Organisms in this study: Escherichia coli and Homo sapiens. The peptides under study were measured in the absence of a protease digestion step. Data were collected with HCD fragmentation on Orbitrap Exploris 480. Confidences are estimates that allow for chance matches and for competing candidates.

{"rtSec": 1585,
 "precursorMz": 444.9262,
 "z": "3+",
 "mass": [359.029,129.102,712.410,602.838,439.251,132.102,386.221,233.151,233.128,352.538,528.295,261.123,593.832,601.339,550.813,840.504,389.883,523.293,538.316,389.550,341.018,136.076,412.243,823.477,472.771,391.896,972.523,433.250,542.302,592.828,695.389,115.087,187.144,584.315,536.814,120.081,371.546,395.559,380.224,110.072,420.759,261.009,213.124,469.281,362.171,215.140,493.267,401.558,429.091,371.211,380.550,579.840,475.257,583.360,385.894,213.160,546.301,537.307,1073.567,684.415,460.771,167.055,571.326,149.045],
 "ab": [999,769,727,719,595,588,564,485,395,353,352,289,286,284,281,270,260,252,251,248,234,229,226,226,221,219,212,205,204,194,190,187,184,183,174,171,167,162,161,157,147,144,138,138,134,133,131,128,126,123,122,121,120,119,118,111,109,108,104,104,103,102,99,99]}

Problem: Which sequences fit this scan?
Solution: KEGRQIKPYTL [high]

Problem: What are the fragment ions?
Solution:
132.102	y1
233.151	y2
493.267	y4
538.316	y9(2+)
602.838	y10(2+)
712.410	b6
840.504	b7
420.759	b7(2+)
469.281	b8(2+)
550.813	b9(2+)
601.339	b10(2+)
215.140	y2-18
475.257	y4-18
593.832	y10-18(2+)
695.389	b6-17
823.477	b7-17
412.243	b7-17(2+)
460.771	b8-17(2+)
542.302	b9-17(2+)
592.828	b10-17(2+)
684.415	a6
439.251	p-17(3+)
233.128	PY-28 internal
261.123	PY internal
362.171	PYT internal
136.076	imm Y

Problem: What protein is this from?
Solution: Proteasome subunit beta type-3 (PSMB3, P49720, Homo sapiens), residues 77 to 87.

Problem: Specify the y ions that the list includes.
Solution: y1, y2, y4, y9 and y10.

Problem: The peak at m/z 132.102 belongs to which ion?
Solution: Ion y1 is the peak at m/z 132.102: the last residue (L), charge 1+.